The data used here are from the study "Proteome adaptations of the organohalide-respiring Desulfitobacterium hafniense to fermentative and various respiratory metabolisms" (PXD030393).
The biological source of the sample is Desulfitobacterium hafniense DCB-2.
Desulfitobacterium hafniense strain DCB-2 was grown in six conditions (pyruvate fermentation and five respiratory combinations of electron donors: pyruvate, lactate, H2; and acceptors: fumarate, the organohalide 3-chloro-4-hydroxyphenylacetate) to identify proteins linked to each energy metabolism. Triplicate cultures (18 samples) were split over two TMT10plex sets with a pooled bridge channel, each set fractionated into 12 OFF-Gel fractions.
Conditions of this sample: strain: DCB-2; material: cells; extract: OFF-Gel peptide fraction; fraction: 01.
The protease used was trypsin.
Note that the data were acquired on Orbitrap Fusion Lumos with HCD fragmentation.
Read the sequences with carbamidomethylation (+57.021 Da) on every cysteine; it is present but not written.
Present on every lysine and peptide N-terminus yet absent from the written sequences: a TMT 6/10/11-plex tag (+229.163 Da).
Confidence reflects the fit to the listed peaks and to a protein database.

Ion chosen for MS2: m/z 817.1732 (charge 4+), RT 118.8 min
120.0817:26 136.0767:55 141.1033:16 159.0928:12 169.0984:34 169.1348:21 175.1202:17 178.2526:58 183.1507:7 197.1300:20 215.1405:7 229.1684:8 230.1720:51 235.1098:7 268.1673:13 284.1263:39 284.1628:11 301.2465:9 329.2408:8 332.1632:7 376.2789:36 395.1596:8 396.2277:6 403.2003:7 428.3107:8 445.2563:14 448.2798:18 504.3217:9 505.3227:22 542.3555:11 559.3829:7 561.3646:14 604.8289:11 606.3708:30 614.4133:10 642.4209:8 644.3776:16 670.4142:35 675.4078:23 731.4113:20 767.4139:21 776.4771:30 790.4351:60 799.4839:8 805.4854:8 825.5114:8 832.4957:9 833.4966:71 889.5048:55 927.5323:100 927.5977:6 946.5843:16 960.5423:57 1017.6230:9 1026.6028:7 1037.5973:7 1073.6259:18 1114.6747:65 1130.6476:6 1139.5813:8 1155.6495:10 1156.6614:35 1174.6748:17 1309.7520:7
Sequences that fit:
1) VVNQYM(+15.99)GTWNEPADFLEVPVSPITGTR - strong
Elemental formula: C144[13C]4H226N35[15N]O45S; Share of listed intensity explained: 32%; Bond coverage: 10 of 26; Protein: 4Fe-4S ferredoxin, iron-sulfur binding (Dhaf_0257, B8G0Q6); Species: Desulfitobacterium hafniense
Assigned peaks:
120.0817 26 imm. F
136.0767 55 imm. Y
141.1033 16 ?
159.0928 12 imm. W
169.0984 34 ?
169.1348 21 ?
175.1202 17 y1
178.2526 58 ?
183.1507 7 ?
197.1300 20 ?
215.1405 7 ?
229.1684 8 ?
230.1720 51 intact tag
235.1098 7 ?
268.1673 13 ?
284.1263 39 PAD internal
284.1628 11 PVS internal
301.2465 9 a1
329.2408 8 b1
332.1632 7 ?
376.2789 36 ?
395.1596 8 ?
396.2277 6 ?
403.2003 7 ?
428.3107 8 b2
445.2563 14 ?
448.2798 18 ?
504.3217 9 ?
505.3227 22 ?
542.3555 11 b3
559.3829 7 ?
561.3646 14 ?
604.8289 11 ?
606.3708 30 ?
614.4133 10 ?
642.4209 8 a4
644.3776 16 y6
670.4142 35 b4
675.4078 23 ?
731.4113 20 y7
767.4139 21 ?
776.4771 30 ?
790.4351 60 ?
799.4839 8 ?
805.4854 8 ?
825.5114 8 ?
832.4957 9 ?
833.4966 71 ?
889.5048 55 ?
927.5323 100 y9
927.5977 6 ?
946.5843 16 ?
960.5423 57 ?
1017.6230 9 ?
1026.6028 7 y10
1037.5973 7 ?
1073.6259 18 ?
1114.6747 65 ?
1130.6476 6 ?
1139.5813 8 ?
1155.6495 10 y11
1156.6614 35 ?
1174.6748 17 ?
1309.7520 7 ?